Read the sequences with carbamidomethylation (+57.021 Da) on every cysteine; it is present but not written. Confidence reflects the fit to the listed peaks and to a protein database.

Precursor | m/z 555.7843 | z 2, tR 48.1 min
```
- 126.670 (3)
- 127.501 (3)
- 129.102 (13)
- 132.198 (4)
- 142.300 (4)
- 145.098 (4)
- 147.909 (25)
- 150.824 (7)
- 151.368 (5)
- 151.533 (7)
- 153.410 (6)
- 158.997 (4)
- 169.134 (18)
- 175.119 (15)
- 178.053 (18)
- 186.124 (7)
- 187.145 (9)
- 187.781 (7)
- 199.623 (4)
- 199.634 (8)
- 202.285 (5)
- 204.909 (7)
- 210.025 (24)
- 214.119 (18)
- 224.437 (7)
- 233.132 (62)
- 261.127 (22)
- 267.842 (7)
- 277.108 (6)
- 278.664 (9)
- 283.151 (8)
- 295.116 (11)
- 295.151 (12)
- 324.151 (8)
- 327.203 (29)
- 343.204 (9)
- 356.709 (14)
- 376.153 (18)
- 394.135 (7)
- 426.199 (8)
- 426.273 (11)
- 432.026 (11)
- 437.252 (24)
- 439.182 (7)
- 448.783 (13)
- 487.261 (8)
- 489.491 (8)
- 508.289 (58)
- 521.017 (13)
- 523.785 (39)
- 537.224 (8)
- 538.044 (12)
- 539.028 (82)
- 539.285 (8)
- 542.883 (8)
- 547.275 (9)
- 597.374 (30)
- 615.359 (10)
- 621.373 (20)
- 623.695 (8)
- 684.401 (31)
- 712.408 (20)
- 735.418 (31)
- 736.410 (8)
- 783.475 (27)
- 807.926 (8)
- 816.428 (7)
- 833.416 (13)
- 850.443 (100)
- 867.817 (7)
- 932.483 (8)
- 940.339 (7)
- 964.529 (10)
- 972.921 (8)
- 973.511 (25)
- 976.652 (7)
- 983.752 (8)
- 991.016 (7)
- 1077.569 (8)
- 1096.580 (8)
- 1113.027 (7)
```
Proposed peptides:
- M[Oxidation]LDNIAYVR - 0.99
Molecular formula: C48H79N13O15S | Organism: Dehalococcoides mccartyi
Matched peaks: y1 175.119; a2 233.132; b2 261.127; b3 376.153; b4-CH4SO 426.199; y3 437.252; y4 508.289; prec-CH4SO++ 523.785; b5-CH4SO 539.285; prec-NH3++ 547.275; y5 621.373; y6 735.418; y7-NH3 833.416; y7 850.443

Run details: Biological source: Dehalococcoides mccartyi CBDB1. Protease for the digest: trypsin.